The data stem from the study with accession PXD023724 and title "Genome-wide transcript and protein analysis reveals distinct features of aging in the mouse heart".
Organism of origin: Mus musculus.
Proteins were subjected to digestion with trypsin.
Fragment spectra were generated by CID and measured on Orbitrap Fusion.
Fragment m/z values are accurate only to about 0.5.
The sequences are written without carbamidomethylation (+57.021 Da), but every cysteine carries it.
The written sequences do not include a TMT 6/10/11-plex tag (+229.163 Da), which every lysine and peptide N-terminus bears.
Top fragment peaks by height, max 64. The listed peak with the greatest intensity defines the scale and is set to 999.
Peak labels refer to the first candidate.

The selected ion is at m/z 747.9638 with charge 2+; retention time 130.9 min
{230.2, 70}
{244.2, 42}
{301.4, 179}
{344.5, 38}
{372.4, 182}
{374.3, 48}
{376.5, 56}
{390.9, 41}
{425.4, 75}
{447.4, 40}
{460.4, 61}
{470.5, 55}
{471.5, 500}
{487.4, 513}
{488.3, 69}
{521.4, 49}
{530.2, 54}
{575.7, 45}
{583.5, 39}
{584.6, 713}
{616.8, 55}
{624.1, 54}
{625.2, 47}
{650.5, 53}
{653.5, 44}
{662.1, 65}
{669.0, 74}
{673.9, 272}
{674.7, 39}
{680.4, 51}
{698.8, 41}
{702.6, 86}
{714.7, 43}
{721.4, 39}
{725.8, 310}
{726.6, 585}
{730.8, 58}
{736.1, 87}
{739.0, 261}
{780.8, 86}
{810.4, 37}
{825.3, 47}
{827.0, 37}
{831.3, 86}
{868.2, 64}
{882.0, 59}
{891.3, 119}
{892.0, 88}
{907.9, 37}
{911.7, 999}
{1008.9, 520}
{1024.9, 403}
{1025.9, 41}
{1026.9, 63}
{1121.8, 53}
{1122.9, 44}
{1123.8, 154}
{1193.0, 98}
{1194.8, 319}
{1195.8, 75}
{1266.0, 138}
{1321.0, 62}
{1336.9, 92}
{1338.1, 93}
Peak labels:
301.4 b1
344.5 a2
372.4 b2
374.3 y3
470.5 y4-NH3
471.5 b3
487.4 y4
488.3 y4 isotope
584.6 b4
739.0 precursor-H2O++
780.8 b6
911.7 y8
1008.9 b8
1024.9 y9
1025.9 y9 isotope
1121.8 b9
1122.9 b9 isotope
1123.8 y10
1193.0 b10
1194.8 y11
1195.8 y11 isotope
1321.0 b11
Ranked matches: {"AAVLPVLDLAQR": "99%"}
Molecular formula: C65[13C]4H120N17[15N]O18 | Monoisotopic mass: 1493.9133 Da | Precursor mass error: -0.1 ppm | Bonds covered: 9 of 11 | Protein match: NADH dehydrogenase [ubiquinone] flavoprotein 2, mitochondrial (Ndufv2, Q9D6J6) | Residues: 76-87 | Order not shown by the fragments: P5-V6, L7-D8